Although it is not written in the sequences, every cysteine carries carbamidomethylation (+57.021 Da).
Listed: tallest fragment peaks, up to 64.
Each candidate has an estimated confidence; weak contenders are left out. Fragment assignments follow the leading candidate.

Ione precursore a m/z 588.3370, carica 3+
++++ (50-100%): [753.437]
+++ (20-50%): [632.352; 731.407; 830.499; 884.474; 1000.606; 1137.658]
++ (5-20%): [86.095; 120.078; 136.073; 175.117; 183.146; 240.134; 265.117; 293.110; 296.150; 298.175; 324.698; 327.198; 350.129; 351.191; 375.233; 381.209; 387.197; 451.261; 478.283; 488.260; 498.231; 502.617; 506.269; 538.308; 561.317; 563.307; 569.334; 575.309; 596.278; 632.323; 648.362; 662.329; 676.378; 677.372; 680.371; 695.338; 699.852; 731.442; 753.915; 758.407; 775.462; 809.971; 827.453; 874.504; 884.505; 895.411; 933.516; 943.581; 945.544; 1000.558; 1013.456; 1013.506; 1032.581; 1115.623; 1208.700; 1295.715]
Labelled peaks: 175.12: y1, 375.23: y3, 561.32: y4, 632.35: y5, 731.41: y6, 830.50: y7, 943.58: y8, 1000.61: y9, 1137.66: y10, 569.33: y10^2, 1208.70: y11, 1295.72: y12, 648.36: y12^2, 753.44: y14^2, 809.97: y15^2, 933.52: b10, 1032.58: b11, 240.13: b3-H2O, 298.18: int(SLP), 506.27: int(PLSAH), 86.10: L/I immonium
Proposed sequence: GSLPLSAHGIVVAWLSR 99%
Modifications: none
Chemical formula: C81H131N23O21
Mass error: +0.1 ppm
Explained intensity: 51%
Backbone bonds with an ion: 13 of 16
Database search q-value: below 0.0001
Neutral mass: 1761.989 Da

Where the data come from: Species sampled: Homo sapiens. Experimental condition: material: induced pluripotent stem cells; strain: 32R1-P32. The proteins had been digested by trypsin. The instrument used was TripleTOF 5600.